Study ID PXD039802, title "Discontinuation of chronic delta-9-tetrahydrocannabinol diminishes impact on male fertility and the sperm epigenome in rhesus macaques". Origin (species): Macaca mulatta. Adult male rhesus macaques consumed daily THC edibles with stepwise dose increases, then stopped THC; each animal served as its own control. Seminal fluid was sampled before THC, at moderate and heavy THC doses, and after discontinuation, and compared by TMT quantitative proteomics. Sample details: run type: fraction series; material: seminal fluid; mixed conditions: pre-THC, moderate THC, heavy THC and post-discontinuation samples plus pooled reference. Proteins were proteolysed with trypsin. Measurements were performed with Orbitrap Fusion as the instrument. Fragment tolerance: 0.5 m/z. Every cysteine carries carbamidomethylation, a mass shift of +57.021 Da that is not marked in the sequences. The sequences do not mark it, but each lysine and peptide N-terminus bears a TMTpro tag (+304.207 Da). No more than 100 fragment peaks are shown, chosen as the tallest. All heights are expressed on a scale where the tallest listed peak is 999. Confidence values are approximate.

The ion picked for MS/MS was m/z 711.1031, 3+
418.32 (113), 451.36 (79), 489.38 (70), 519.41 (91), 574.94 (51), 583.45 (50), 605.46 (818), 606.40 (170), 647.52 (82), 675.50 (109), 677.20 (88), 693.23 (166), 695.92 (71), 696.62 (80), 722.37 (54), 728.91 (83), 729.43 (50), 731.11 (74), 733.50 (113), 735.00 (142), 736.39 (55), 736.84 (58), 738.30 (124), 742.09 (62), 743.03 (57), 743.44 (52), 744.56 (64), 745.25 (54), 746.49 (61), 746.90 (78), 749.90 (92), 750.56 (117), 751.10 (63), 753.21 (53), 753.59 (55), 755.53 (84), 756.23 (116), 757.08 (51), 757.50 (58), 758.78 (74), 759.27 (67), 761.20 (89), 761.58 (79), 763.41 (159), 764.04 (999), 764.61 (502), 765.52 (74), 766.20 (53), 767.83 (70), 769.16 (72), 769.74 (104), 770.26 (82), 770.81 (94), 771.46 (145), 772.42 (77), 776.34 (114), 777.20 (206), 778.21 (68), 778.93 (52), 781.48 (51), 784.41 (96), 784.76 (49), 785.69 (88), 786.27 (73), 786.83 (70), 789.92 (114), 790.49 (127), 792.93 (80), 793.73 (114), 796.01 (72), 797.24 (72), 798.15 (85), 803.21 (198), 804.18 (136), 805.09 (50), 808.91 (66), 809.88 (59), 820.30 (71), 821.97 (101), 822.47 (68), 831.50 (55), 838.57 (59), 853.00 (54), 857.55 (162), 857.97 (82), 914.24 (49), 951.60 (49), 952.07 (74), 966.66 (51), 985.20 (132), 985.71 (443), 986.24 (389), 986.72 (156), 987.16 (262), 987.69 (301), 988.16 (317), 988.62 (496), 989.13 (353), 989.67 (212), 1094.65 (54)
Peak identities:
m/z 451.36: y1
m/z 605.46: y3
m/z 519.41: y4++
m/z 728.91: y7++
m/z 821.97: y8++
m/z 857.55: y9++
m/z 418.32: b1
m/z 489.38: b2
m/z 675.50: b3
m/z 838.57: b4
m/z 966.66: b5
m/z 1094.65: b6
m/z 764.04: b7++
m/z 647.52: y6++ or a3
m/z 606.40: y3 M+1
Putative peptide: LAWYQQKPGK
P(correct): 99%
Mods: only the fixed ones | Theoretical neutral mass: 2130.2771 Da | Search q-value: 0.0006 | Termini: one end was not made by the enzyme | Residues whose order the peaks leave open: P8-G9